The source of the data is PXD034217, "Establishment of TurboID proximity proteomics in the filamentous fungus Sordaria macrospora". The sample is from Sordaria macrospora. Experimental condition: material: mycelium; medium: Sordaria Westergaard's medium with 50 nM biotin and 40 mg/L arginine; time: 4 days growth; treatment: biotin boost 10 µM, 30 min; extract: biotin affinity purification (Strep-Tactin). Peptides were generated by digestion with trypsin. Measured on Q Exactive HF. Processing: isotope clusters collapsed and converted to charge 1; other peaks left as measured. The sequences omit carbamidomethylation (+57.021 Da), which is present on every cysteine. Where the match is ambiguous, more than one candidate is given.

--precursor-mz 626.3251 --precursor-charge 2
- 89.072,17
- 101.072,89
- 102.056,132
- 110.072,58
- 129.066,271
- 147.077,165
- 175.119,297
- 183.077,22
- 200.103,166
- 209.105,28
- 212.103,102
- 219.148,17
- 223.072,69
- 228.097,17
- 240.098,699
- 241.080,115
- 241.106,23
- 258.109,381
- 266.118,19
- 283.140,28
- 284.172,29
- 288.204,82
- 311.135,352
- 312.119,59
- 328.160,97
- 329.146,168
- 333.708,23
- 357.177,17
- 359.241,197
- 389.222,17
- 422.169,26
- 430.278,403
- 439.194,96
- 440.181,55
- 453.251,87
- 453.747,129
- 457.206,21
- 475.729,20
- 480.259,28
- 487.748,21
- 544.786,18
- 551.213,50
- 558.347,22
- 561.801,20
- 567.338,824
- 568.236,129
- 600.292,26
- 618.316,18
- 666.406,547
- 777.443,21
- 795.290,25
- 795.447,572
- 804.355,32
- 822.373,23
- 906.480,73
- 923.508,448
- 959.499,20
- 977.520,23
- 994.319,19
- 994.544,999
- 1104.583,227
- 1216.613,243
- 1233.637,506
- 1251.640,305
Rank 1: EQAQEVHAAIR - 0.99
Chemical formula: C52H86N18O18
Error: -0.9 ppm
Matched intensity: 81%
Protein's organism: Sordaria macrospora
Ion assignments: 994.544 is y9, 567.338 is y5, 240.098 is b2-H2O, 795.447 is y7, 666.406 is y6, 923.508 is y8, 430.278 is y4, 258.109 is b2, 311.135 is b3-H2O, 1251.640 is p, 175.119 is y1, 1104.583 is y10-H2O, 359.241 is y3, 329.146 is b3, 200.103 is int QA, 102.056 is a1, 568.236 is b5-H2O, 453.747 is y8-NH3(2+), 241.080 is b2-NH3, 328.160 is int QAQ, 439.194 is b4-H2O, 101.072 is imm Q, 453.251 is y8-H2O(2+), 288.204 is y2, 906.480 is y8-NH3, 312.119 is b3-NH3, 110.072 is imm H, 440.181 is b4-NH3, 284.172 is y5(2+), 209.105 is int HA, 333.708 is y6(2+), 977.520 is y9-NH3, 822.373 is b7, 777.443 is y7-H2O, 457.206 is b4, 561.801 is y10(2+), 357.177 is int QEV, 389.222 is y7-H2O(2+)